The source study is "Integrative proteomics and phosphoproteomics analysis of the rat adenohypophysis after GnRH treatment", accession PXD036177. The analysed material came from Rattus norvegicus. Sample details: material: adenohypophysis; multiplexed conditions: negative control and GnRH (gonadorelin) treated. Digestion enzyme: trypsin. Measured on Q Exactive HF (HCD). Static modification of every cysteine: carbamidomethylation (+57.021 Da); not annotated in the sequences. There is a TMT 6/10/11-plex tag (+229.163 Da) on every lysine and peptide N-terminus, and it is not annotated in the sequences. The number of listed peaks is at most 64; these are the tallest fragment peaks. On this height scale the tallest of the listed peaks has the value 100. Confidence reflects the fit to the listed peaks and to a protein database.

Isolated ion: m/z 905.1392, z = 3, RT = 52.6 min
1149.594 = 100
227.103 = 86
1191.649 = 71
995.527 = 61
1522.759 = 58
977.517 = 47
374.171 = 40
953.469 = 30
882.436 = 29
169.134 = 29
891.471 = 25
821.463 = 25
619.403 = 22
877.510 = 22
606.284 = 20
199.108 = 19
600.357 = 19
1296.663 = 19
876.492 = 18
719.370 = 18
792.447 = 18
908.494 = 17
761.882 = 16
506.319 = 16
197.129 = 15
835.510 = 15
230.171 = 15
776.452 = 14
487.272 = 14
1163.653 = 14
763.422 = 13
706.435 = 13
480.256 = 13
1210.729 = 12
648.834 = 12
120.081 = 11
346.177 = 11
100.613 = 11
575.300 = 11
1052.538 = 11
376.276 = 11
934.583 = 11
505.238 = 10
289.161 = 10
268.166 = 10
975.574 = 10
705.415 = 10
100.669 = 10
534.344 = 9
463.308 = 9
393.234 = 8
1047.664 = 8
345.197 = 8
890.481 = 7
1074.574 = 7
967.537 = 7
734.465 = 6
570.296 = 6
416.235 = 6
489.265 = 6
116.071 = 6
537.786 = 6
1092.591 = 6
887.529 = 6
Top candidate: YILSDSSPVPEFPVAYLTSENR
Certainty: very high, 99%
Modifications: only the fixed ones; Calculated mass: 2712.3850 Da; Precursor mass error: +4.0 ppm; Intensity explained: 72%; Bond coverage: 17 of 21; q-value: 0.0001; From protein: Carnitine O-palmitoyltransferase 2, mitochondrial (Cpt2, P18886); Protein positions: 275-296; Organism: Rattus norvegicus; Order not shown by the fragments: P8-V9, P10-E11, S19-E20, N21-R22
Labelled peaks: 289.161 = y(2), 505.238 = y(4), 606.284 = y(5), 719.370 = y(6), 882.436 = y(7), 953.469 = y(8), 1052.538 = y(9), 1149.594 = y(10), 575.300 = y(10)^2, 1296.663 = y(11), 648.834 = y(11)^2, 1522.759 = y(13), 761.882 = y(13)^2, 393.234 = b(1), 506.319 = b(2), 619.403 = b(3), 706.435 = b(4), 821.463 = b(5), 908.494 = b(6), 995.527 = b(7), 1191.649 = b(9), 890.481 = b(6)-H2O, 977.517 = b(7)-H2O, 1074.574 = b(8)-H2O, 967.537 = a(7), 169.134 = PV-CO internal, 197.129 = PV internal, 199.108 = PE-CO internal, 227.103 = PE internal, 268.166 = PVA internal, 374.171 = PEF internal, 570.296 = PVPEF internal, 120.081 = imm(F), 230.171 = cleaved tag
Probably co-isolated: DAAIYLVTSLASK/2 at m/z 905.54, with 376.276 = y(1), 416.235 = b(2), 463.308 = y(2), 487.272 = b(3), 534.344 = y(3), 600.357 = b(4), 734.465 = y(5), 763.422 = b(5), 835.510 = y(6), 934.583 = y(7), 975.574 = b(7), 1047.664 = y(8), 1163.653 = b(9), 1210.729 = y(9)